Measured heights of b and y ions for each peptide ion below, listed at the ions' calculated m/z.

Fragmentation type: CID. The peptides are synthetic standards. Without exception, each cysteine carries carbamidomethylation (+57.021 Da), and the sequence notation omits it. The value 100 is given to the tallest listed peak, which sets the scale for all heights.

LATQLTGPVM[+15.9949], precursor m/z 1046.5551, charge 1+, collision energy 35
362.174 31 y3+
414.235 3 b4+
419.196 100 y4+
520.244 97 y5+
527.319 7 b5+
628.366 17 b6+
633.328 47 y6+
685.388 42 b7+
761.386 14 y7+
782.441 3 b8+
862.434 31 y8+
881.509 100 b9+
933.471 2 y9+

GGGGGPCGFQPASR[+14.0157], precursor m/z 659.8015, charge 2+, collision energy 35
276.167 3 y2+
286.115 3 b5+
347.204 2 y3+
444.257 100 y4+
468.721 1 y8++
517.248 47 y9++
543.198 7 b7+
545.759 23 y10++
572.315 37 y5+
574.269 10 y11++
600.219 3 b8+
602.780 18 y12++
631.291 5 y13++
719.383 13 y6+
747.288 9 b9+
776.405 34 y7+
875.346 32 b10+
936.436 4 y8+
1033.488 12 y9+
1043.436 4 b12+
1090.510 11 y10+
1130.468 4 b13+

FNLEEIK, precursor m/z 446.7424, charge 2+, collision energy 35
147.113 8 y1+
260.197 20 y2+
262.119 56 b2+
316.187 1 y5++
373.208 2 y6++
375.203 12 b3+
389.239 11 y3+
504.245 3 b4+
518.282 32 y4+
631.366 100 y5+
633.288 11 b5+
745.409 16 y6+
746.372 11 b6+

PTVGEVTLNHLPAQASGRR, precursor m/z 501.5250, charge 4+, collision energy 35
175.119 1 y1+
182.775 1 y5+++
199.108 6 b2+
298.176 1 b3+
355.198 2 b4+
364.872 5 y10+++
373.207 3 y7++
388.242 2 y3+
402.887 4 y11+++
421.733 27 y8++
440.581 4 y12+++
474.264 10 y13+++
475.274 5 y4+
478.275 24 y9++
484.240 11 b5+
507.287 6 y14+++
524.775 13 b10++
546.311 2 y5+
546.805 17 y10++
550.301 9 y15+++
569.308 72 y16+++
581.317 7 b11++
583.309 40 b6+
602.331 100 y17+++
603.826 29 y11++
610.327 3 b18+++
629.843 8 b12++
636.013 24 y18+++
660.368 12 y12++
665.362 3 b13++
674.369 2 y6+
684.356 3 b7+
710.892 27 y13++
729.391 1 b14++
760.426 14 y14++
797.440 1 b8+
824.948 4 y15++
853.458 26 y16++
911.483 1 b9+

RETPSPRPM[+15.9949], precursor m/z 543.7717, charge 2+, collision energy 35
166.053 3 y1+
263.106 41 y2+
286.151 16 b2+
387.199 16 b3+
412.722 100 b7++
461.249 25 b8++
516.260 9 y4+
571.283 31 b5+
700.345 31 y6+
801.392 25 y7+
824.437 12 b7+
930.435 22 y8+

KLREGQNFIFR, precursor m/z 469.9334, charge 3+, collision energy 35
175.119 10 y1+
322.187 25 y2+
348.695 20 y5++
356.709 10 b6++
412.724 20 y6++
413.730 100 b7++
435.271 45 y3+
441.235 5 y7++
487.264 10 b8++
543.806 10 b9++
582.340 20 y4+
583.807 20 y9++
584.352 15 b5+
617.341 10 b10++
640.349 65 y10++
696.383 10 y5+

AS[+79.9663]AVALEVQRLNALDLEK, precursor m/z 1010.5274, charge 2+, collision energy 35
310.080 1 b3+
389.239 43 y3+
409.148 2 b4+
480.185 3 b5+
504.266 20 y4+
536.311 2 y9++
553.274 3 b10++
593.269 4 b6+
600.341 4 y10++
609.816 2 b11++
617.350 8 y5+
649.875 6 y11++
666.837 8 b12++
688.388 11 y6+
702.356 9 b13++
714.396 7 y12++
722.312 4 b7+
758.898 6 b14++
770.938 22 y13++
802.430 17 y7+
806.457 33 y14++
816.411 22 b15++
821.380 100 b8+
855.991 15 y15++
872.953 29 b16++
891.510 84 y16++
915.515 83 y8+
949.439 11 b9+
975.009 38 y17++
1071.616 8 y9+
1105.540 10 b10+
1199.674 21 y10+
1218.624 3 b11+
1298.743 26 y11+
1332.667 12 b12+
1403.704 7 b13+
1427.785 7 y12+
1516.788 5 b14+
1540.869 3 y13+
1611.906 3 y14+
1631.815 10 b15+
1710.975 3 y15+
1744.899 8 b16+
1873.942 2 b17+

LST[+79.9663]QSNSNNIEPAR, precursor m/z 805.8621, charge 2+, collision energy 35
246.156 1 y2+
343.209 100 y3+
382.137 5 b3+
472.251 81 y4+
510.196 9 b4+
551.268 1 y10++
585.336 18 y5+
597.228 8 b5+
615.297 4 y11++
699.378 19 y6+
705.804 3 y12++
711.271 12 b6+
749.320 9 y13++
798.303 3 b7+
813.421 11 y7+
900.453 22 y8+
912.346 4 b8+
1014.496 20 y9+
1026.389 4 b9+
1101.528 43 y10+
1139.473 23 b10+
1229.587 12 y11+
1268.516 33 b11+
1436.605 3 b13+

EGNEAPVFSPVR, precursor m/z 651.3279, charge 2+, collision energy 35
301.114 2 b3+
371.240 8 y3+
401.235 2 y7++
430.157 4 b4+
436.753 4 y8++
458.272 18 y4+
501.194 19 b5+
558.296 2 y10++
586.807 1 y11++
605.341 12 y5+
697.315 3 b7+
704.409 2 y6+
801.462 100 y7+
844.384 5 b8+
872.499 16 y8+
931.416 3 b9+
1001.541 2 y9+

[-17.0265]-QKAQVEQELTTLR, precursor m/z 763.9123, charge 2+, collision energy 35
240.134 3 b2+
288.203 4 y2+
311.171 5 b3+
366.716 1 y6++
389.251 13 y3+
439.230 7 b4+
462.725 1 b8++
490.298 29 y4+
519.267 1 b9++
538.298 18 b5+
603.382 29 y5+
608.830 4 y10++
644.349 2 y11++
667.341 11 b6+
732.425 33 y6+
795.400 5 b7+
860.484 53 y7+
924.442 6 b8+
989.526 100 y8+
1037.526 8 b9+
1088.595 53 y9+
1138.574 5 b10+
1216.653 10 y10+
1239.622 1 b11+
1287.690 15 y11+
1352.706 3 b12+